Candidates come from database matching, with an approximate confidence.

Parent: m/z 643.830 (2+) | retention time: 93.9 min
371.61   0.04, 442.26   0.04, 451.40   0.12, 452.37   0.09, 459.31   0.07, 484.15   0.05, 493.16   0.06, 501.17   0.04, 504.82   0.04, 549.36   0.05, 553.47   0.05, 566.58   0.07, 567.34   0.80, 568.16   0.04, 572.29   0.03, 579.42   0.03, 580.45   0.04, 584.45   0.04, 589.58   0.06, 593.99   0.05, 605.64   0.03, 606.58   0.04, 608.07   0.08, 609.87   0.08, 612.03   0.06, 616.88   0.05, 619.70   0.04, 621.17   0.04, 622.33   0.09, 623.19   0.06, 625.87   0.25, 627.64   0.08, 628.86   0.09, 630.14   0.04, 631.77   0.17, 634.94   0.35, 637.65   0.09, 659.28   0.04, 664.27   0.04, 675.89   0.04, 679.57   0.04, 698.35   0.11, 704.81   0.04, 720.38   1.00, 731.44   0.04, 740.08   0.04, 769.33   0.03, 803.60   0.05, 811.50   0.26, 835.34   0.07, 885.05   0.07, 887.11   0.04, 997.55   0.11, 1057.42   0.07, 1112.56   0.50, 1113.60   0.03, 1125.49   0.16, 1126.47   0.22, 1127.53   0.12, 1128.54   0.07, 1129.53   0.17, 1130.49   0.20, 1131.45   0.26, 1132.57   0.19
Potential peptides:
1. (+304.21)-FDMIWDR | 0.99
Elemental formula: C53[13C]7H88N12[15N]2O15S | Bond coverage: 6 of 6 | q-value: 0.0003 | Species: Homo sapiens | Precursor neutral mass: 1285.645 Da | Residues the ladder does not order: none
What each peak is:
y3-NH3	459.31
b2-H2O	549.36
b2	567.34
b2 isotope	568.16
y4-NH3	572.29
parent-H2O 2+	634.94
b3	698.35
y5	720.38
b4	811.50
y6	835.34
b5	997.55
b6	1112.56
b6 isotope	1113.60

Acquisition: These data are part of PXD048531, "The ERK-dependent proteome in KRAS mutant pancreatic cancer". Sample organism: Homo sapiens. Experimental condition: material: cultured cells; health: pancreatic ductal adenocarcinoma (KRAS mutant); extract: total peptides (global proteome); multiplexed conditions: SCH772984 1 uM vs vehicle (DMSO), 1 h and 24 h; fraction: 8. Protease used: trypsin. Fragmentation by CID; spectra measured on Orbitrap Fusion Lumos. Fragment m/z values are accurate only to about 0.5.